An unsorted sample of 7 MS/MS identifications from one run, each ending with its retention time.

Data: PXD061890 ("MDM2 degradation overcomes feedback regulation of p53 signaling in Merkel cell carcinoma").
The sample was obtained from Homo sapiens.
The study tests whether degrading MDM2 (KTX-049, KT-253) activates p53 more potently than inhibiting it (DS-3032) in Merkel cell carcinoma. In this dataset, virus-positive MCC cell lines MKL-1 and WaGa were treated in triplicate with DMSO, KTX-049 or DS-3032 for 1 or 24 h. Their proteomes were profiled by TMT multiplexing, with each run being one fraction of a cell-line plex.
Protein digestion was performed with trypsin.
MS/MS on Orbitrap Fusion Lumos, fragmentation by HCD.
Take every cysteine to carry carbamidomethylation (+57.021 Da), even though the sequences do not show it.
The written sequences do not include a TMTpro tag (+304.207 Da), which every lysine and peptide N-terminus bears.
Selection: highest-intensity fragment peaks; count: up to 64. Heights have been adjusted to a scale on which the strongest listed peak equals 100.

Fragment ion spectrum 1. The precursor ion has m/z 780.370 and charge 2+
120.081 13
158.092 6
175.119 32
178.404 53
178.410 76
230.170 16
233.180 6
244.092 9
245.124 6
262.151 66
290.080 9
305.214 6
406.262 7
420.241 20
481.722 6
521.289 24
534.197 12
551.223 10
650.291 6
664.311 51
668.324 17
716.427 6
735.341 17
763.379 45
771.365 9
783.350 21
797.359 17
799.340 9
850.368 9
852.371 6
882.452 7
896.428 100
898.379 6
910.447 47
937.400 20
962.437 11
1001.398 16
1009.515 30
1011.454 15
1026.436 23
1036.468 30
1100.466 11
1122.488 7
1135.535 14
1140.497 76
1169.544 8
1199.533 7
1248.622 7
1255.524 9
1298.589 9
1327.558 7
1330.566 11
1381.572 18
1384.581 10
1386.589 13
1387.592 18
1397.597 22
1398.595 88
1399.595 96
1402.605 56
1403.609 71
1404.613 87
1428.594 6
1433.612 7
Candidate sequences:
1. DEDVFVCESR (very high)
Fragment ions: 120.081 = immonium F | 158.092 = y1-NH3+ | 175.119 = y1+ | 245.124 = y2-NH3+ | 262.151 = y2+ | 305.214 = tag ion | 420.241 = b1+ | 521.289 = a2+ | 534.197 = y4-NH3+ | 551.223 = y4+ | 650.291 = y5+ | 664.311 = b3+ | 763.379 = b4+ | 771.365 = p-H2O++ | 797.359 = y6+ | 882.452 = a5+ | 896.428 = y7+ | 910.447 = b5+ | 1009.515 = b6+ | 1011.454 = y8+ | 1122.488 = y9-H2O+ | 1140.497 = y9+ | 1169.544 = b7+ | 1298.589 = b8+
RT: 16.2 min

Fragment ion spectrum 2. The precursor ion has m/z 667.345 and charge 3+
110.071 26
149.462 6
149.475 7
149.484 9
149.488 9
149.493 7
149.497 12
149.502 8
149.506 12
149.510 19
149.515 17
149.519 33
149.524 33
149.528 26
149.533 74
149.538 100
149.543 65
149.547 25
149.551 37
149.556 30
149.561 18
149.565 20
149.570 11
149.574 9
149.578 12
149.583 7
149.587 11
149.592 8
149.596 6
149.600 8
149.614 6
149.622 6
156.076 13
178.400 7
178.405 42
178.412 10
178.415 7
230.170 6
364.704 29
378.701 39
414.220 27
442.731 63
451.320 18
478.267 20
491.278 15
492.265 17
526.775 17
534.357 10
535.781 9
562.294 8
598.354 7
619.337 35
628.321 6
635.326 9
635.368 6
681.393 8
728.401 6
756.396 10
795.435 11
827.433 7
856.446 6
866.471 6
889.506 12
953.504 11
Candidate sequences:
1. ADAGHAGVSANM(+15.99)M(+15.99)K (very high)
Fragment ions: 110.071 = immonium H | 378.701 = b5++ | 414.220 = b6++ | 442.731 = b7++ | 451.320 = y1+ | 491.278 = b2+ | 492.265 = b8++ | 526.775 = b9-H2O++ | 534.357 = y2-CH4SO+ | 535.781 = b9++ | 562.294 = b10-H2O++ | 598.354 = y2+ | 619.337 = b4+ | 628.321 = b11++ | 681.393 = y3-CH4SO+ | 728.401 = a5+ | 756.396 = b5+ | 795.435 = y4-CH4SO+ | 827.433 = b6+ | 866.471 = y5-CH4SO+ | 953.504 = y6-CH4SO+
RT: 7.4 min

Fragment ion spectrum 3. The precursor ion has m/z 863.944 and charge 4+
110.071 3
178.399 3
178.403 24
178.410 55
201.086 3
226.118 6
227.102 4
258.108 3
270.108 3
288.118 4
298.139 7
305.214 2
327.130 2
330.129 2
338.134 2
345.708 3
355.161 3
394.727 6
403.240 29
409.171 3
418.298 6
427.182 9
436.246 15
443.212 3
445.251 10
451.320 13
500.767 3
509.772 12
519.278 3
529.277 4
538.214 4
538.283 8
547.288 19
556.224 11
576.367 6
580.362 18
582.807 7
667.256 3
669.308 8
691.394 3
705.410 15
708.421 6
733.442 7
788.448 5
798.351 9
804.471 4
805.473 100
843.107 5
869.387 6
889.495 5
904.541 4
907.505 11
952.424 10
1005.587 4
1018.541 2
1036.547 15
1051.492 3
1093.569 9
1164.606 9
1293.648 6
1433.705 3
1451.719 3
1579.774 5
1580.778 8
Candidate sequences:
1. IGTETTEGAESAQPEAEELEATVPQEK (very high)
Fragment ions: 201.086 = int(AE) | 226.118 = int(QP) | 227.102 = int(PE) | 258.108 = int(QE) | 270.108 = int(GTE-H2O) | 288.118 = int(GTE) | 298.139 = int(PEA) | 305.214 = tag ion | 330.129 = int(EAE) | 345.708 = y3-H2O++ | 355.161 = int(QPE) | 394.727 = y4-NH3++ | 403.240 = y4++ | 418.298 = b1+ | 427.182 = int(PEAE) | 443.212 = int(AEEL) | 451.320 = y1+ | 556.224 = int(PEAEE) | 576.367 = b3+ | 580.362 = y2+ | 669.308 = int(PEAEEL) | 691.394 = y3-NH3+ | 705.410 = b4+ | 708.421 = y3+ | 788.448 = b5-H2O+ | 805.473 = y4+ | 889.495 = b6-H2O+ | 904.541 = y5+ | 907.505 = b6+ | 1005.587 = y6+ | 1018.541 = b7-H2O+ | 1036.547 = b7+ | 1093.569 = b8+ | 1164.606 = b9+ | 1293.648 = b10+ | 1433.705 = b12-H2O+ | 1451.719 = b12+ | 1579.774 = b13+ | 1580.778 = b13+ isotope
RT: 43.8 min

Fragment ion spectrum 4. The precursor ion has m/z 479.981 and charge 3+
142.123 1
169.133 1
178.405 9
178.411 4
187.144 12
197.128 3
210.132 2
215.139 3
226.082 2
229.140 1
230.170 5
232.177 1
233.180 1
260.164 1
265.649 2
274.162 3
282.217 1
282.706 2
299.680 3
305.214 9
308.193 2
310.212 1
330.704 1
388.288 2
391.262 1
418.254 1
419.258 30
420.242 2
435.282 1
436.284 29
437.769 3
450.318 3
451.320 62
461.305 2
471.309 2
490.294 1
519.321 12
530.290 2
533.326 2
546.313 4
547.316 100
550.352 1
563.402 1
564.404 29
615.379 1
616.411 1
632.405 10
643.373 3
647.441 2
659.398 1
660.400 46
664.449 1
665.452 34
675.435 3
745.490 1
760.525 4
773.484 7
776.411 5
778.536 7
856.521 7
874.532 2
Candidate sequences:
1. NQLLTLK (very high)
Fragment ions: 187.144 = int(LT-CO) | 197.128 = int(LT-H2O) | 215.139 = int(LT) | 282.706 = y2++ | 305.214 = tag ion | 391.262 = a1+ | 419.258 = b1+ | 451.320 = y1+ | 519.321 = a2+ | 530.290 = b2-NH3+ | 547.316 = b2+ | 564.404 = y2+ | 632.405 = a3+ | 643.373 = b3-NH3+ | 647.441 = y3-H2O+ | 660.400 = b3+ | 665.452 = y3+ | 745.490 = a4+ | 760.525 = y4-H2O+ | 773.484 = b4+ | 778.536 = y4+ | 856.521 = b5-H2O+ | 874.532 = b5+
RT: 41.4 min

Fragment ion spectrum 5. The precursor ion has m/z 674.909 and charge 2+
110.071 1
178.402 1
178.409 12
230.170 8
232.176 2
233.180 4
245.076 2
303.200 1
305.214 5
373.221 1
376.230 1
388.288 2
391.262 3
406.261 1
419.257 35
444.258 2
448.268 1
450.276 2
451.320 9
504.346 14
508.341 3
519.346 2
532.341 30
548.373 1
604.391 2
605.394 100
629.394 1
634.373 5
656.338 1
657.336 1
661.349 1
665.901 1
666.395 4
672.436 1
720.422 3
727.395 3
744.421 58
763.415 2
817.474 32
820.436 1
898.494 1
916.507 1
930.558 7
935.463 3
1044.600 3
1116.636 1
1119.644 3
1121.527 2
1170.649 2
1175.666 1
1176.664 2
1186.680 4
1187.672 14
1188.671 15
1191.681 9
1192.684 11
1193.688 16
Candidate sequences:
1. NLPDPGK (very high)
Fragment ions: 305.214 = tag ion | 391.262 = a1+ | 419.257 = b1+ | 451.320 = y1+ | 504.346 = a2+ | 508.341 = y2+ | 532.341 = b2+ | 605.394 = y3+ | 629.394 = b3+ | 665.901 = p-H2O++ | 666.395 = p-NH3++ | 720.422 = y4+ | 727.395 = b4-NH3+ | 744.421 = b4+ | 817.474 = y5+ | 898.494 = b6+ | 930.558 = y6+
RT: 15.6 min

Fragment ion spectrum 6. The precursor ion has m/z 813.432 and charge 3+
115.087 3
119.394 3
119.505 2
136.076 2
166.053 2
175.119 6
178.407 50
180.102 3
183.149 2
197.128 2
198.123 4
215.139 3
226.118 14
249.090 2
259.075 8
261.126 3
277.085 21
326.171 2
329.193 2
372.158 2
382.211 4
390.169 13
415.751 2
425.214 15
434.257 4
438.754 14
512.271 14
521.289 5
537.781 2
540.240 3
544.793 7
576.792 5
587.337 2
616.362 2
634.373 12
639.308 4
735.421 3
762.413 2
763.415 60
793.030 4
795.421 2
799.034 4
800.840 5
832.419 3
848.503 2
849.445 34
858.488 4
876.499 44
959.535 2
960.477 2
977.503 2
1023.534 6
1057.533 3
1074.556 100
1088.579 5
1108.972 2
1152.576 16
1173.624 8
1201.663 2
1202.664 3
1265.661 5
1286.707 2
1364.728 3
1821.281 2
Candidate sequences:
1. ESLELM(+15.99)ELVPQPLVDSYR (very high)
Fragment ions: 136.076 = immonium Y | 175.119 = y1+ | 197.128 = int(VP) | 198.123 = int(PQ-CO) | 226.118 = int(PQ) | 249.090 = int(M(+15.99)E-CO) | 259.075 = int(M(+15.99)E-H2O) | 261.126 = int(LM(+15.99)) | 277.085 = int(M(+15.99)E) | 372.158 = int(ELM(+15.99)-H2O) | 390.169 = int(ELM(+15.99)) | 425.214 = y3+ | 434.257 = b1+ | 512.271 = int(PLVDS) | 521.289 = b2+ | 537.781 = y9++ | 540.240 = y4+ | 616.362 = b3-H2O+ | 634.373 = b3+ | 639.308 = y5+ | 735.421 = a4+ | 763.415 = b4+ | 832.419 = y7-NH3+ | 848.503 = a5+ | 849.445 = y7+ | 858.488 = b5-H2O+ | 876.499 = b5+ | 959.535 = b6-CH4SO+ | 960.477 = y8-NH3+ | 977.503 = y8+ | 1023.534 = b6+ | 1057.533 = y9-NH3+ | 1074.556 = y9+ | 1088.579 = b7-CH4SO+ | 1152.576 = b7+ | 1173.624 = y10+ | 1201.663 = b8-CH4SO+ | 1202.664 = b8-CH4SO+ isotope | 1265.661 = b8+ | 1286.707 = y11+ | 1364.728 = b9+
RT: 80.5 min

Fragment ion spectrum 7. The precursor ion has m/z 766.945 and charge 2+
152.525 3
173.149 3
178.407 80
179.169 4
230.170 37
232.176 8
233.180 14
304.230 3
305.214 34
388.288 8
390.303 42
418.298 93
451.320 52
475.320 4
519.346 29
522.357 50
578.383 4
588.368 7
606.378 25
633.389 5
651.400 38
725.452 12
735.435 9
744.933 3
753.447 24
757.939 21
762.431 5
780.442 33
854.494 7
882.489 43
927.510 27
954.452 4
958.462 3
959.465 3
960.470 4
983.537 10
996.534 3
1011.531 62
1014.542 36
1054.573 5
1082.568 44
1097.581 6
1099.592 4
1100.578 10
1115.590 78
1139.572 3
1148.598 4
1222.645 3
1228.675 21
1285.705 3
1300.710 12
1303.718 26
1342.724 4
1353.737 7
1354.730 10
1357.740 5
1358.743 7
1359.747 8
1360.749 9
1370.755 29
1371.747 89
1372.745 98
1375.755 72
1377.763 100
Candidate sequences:
1. ITSFEEAK (very high)
Fragment ions: 305.214 = tag ion | 390.303 = a1+ | 418.298 = b1+ | 451.320 = y1+ | 519.346 = b2+ | 522.357 = y2+ | 578.383 = a3+ | 588.368 = b3-H2O+ | 606.378 = b3+ | 633.389 = y3-H2O+ | 651.400 = y3+ | 725.452 = a4+ | 735.435 = b4-H2O+ | 753.447 = b4+ | 757.939 = p-H2O++ | 762.431 = y4-H2O+ | 780.442 = y4+ | 854.494 = a5+ | 882.489 = b5+ | 927.510 = y5+ | 983.537 = a6+ | 996.534 = y6-H2O+ | 1011.531 = b6+ | 1014.542 = y6+ | 1054.573 = a7+ | 1082.568 = b7+ | 1097.581 = y7-H2O+ | 1115.590 = y7+
RT: 31.4 min